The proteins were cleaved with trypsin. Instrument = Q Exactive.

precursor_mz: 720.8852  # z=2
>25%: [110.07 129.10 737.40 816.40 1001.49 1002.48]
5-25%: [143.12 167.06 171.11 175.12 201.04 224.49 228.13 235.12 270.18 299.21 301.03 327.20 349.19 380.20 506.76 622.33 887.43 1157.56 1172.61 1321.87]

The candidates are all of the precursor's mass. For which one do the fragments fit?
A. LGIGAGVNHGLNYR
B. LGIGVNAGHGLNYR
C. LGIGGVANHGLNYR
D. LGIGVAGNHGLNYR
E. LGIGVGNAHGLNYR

Candidate B. Matched b and y ions: 4 for A, 7 for B, 4 for C, 5 for D and 5 for E.

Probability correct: 99%
Ion assignments: 110.07 is immonium H | 143.12 is a2 | 171.11 is b2 | 175.12 is y1 | 228.13 is int LN | 270.18 is int IGV | 327.20 is int GIGV | 622.33 is y5 | 816.40 is y7 | 887.43 is y8 | 1001.49 is y9 | 1157.56 is y11